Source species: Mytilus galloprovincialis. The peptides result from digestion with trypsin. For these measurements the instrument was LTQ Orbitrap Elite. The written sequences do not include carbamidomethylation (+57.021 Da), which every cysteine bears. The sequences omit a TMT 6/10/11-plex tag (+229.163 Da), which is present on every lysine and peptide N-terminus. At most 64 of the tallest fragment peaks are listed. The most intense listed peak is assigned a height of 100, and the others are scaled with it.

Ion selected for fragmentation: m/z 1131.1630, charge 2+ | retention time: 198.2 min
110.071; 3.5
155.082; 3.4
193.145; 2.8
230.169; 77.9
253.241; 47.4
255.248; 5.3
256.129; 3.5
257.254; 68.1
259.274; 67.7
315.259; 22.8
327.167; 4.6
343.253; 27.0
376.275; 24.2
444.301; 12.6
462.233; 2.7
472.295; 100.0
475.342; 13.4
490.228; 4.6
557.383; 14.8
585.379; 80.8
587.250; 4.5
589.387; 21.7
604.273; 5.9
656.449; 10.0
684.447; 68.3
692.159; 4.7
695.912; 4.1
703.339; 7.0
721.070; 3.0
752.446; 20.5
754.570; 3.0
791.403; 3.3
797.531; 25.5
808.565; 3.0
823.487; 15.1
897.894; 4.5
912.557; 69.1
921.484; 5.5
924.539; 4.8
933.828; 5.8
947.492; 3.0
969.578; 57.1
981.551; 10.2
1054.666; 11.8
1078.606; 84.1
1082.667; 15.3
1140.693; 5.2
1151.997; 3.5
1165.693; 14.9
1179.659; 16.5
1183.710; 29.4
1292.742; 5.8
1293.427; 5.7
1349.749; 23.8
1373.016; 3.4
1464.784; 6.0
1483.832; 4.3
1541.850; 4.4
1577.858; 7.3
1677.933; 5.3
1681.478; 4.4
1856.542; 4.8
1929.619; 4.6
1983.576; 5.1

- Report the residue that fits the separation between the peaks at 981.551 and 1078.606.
  The step is 97.055; proline (P) has residue mass 97.053 and matches it.

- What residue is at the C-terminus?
  Lysine (K)

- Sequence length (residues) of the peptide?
  17 residues.

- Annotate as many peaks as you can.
  376.275 y1 +K, 475.342 y2 +V, 589.387 y3 +N, 752.446 y4 +Y, 823.487 y5 +A, 924.539 y6 +T, 981.551 y7 +G, 1078.606 y8 +P, 1179.659 y9 +T, 1292.742 y10 +L, 1349.749 y11 +G, 1464.784 y12 +D, 1577.858 y13 +L, 343.253 b1 +I, 472.295 b2 +E, 585.379 b3 +I, 684.447 b4 +V, 797.531 b5 +L, 912.557 b6 +D, 969.578 b7 +G, 1082.667 b8 +L, 1183.710 b9 +T, 1165.693 b9-18, 315.259 a1, 444.301 a2, 557.383 a3, 656.449 a4, 1054.666 a8, 155.082 int PG, 256.129 int TPG, 327.167 int PGTA, 490.228 int PGTAY, 604.273 int PGTAYN, 230.169 tag ion

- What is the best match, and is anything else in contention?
  1) IEIVLDGLTPGTAYNVK	99%

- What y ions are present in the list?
  y1, y2, y3, y4, y5, y6, y7, y8, y9, y10, y11, y12 and y13.

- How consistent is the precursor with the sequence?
  The m/z calculates to 1131.1615, so the error is +1.3 ppm.

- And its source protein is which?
  Neural cell adhesion molecule (MGAL_10B029499, A0A8B6EE91), residues 567 to 583.

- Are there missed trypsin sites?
  No missed cleavages.